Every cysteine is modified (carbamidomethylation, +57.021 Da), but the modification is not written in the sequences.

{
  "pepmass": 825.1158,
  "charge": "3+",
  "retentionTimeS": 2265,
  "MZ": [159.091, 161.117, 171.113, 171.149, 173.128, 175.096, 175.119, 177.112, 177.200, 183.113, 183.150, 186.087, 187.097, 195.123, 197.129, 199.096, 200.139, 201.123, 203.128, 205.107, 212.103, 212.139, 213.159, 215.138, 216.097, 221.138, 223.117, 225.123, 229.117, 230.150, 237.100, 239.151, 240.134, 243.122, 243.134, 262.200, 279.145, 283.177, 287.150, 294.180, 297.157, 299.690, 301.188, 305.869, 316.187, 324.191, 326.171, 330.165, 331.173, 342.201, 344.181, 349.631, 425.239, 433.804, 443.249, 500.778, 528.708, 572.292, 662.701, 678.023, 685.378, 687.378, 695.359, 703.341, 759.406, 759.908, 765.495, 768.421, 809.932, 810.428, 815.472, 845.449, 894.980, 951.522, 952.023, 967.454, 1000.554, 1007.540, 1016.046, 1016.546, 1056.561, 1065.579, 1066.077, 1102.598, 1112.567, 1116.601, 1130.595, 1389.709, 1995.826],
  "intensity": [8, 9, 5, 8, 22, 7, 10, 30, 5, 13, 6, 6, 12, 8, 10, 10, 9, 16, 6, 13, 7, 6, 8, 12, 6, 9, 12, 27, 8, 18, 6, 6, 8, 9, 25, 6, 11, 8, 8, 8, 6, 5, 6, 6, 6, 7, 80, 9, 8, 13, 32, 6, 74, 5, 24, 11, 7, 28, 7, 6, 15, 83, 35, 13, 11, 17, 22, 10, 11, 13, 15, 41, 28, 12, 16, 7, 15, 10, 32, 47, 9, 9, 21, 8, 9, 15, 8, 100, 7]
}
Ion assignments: y1 175.119, y7 687.378, y8 815.472, y10 1000.554, y10 2+ 500.778, y13 1389.709, y13 2+ 695.359, y14 2+ 759.406, y15 2+ 809.932, y16 2+ 845.449, y17 2+ 894.980, y18 2+ 951.522, y19 2+ 1016.046, y20 2+ 1065.579, b2 243.134, b3 344.181, b4 443.249, b5 572.292, b6 685.378, y6-NH3 2+ 287.150, y11-NH3 1112.567, y19-NH3 2+ 1007.540, b2-H2O 225.123, b3-H2O 326.171, b4-H2O 425.239, a2 215.138, a3 316.187, internal-VA 171.113, internal-TV-CO 173.128, internal-TV-H2O 183.113, internal-GQ 186.087, internal-TV 201.123, internal-TK-H2O 212.139, internal-IV 213.159, internal-VE 229.117, internal-TK 230.150, internal-KPG 283.177, internal-ATK 301.188, internal-VEI-H2O 324.191, internal-TVE 330.165, internal-VEI 342.201, internal-PYEGQK 703.341, y14 2+ isotope 759.908, y15 2+ isotope 810.428, y18 2+ isotope 952.023, y19 2+ isotope 1016.546, y20 2+ isotope 1066.077
Possible identities:
1) (+42.01)-SLTVEIVATKPYEGQKPGTSGLR - 99%
Calculated monoisotopic mass: 2472.3224 Da; Precursor mass error: +1.3 ppm; Explained intensity: 74%; Cleavages seen: 13 of 22; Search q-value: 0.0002; Protein: Phosphoglucomutase 1 (Pgm1, Q9VUY9); Stretches of unproven order: S1-L2, P11-E13, G14-Q15, P17-L22

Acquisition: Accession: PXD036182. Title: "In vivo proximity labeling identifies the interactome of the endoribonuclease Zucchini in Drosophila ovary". The specimen is from Drosophila melanogaster. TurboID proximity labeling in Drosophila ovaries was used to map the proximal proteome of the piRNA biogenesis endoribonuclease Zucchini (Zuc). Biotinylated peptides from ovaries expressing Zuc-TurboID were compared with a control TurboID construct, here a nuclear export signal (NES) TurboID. Recorded for this sample: material: ovary; extract: streptavidin-enriched biotinylated peptides. Proteins were subjected to digestion with trypsin. Mass spectrometer Orbitrap Eclipse, fragmentation HCD.